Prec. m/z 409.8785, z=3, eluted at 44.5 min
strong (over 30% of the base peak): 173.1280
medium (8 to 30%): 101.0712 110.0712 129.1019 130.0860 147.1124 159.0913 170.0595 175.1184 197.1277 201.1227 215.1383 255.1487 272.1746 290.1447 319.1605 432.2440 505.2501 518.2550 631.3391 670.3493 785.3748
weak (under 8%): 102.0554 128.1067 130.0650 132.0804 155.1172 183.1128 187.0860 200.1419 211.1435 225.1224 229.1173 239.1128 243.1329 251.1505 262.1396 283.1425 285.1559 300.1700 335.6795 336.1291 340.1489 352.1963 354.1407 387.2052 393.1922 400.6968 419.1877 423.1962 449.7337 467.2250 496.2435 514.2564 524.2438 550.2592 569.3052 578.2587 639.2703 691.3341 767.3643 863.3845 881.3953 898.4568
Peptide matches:
1) TVELDTHLGDK, 0.99
Elemental formula: C52H86N14O20
Precursor error: -0.5 ppm
Cleavages seen: 9 of 10
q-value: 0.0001
Precursor neutral mass: 1226.614 Da
Annotation: a2 = 173.1280; y9-H2O^2 = 505.2501; int. EL-CO = 215.1383; b2 = 201.1227; y7 = 785.3748; y4 = 432.2440; y3 = 319.1605; y1-H2O = 129.1019; y1 = 147.1124; y6 = 670.3493; y1-NH3 = 130.0860; H immonium = 110.0712; y6^2 = 335.6795; y5 = 569.3052; y8^2 = 449.7337; y7^2 = 393.1922; int. DTH = 354.1407; int. EL-H2O = 225.1224; int. VE = 229.1173; E immonium = 102.0554; y8 = 898.4568; int. LDTH = 467.2250; y7-H2O = 767.3643; int. TH = 239.1128; y5^2 = 285.1559; y2 = 262.1396; y9^2 = 514.2564; int. EL = 243.1329; int. THL = 352.1963; int. HL = 251.1505; int. HLGD = 423.1962; b2-H2O = 183.1128; int. DTH-H2O = 336.1291

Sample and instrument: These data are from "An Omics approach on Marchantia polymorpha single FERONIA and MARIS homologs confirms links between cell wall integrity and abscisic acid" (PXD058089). Biological source: Marchantia polymorpha. Experimental condition: run type: fraction series; material: thallus with rhizoids; pooled conditions: Tak-1, Tak-2, Mpfer-1, Mpmri-1; extract: strong cation exchange fractionation; fraction: SCX fraction 7. The digestion used trypsin. Fragmentation was carried out by HCD, with Q Exactive Plus as the instrument.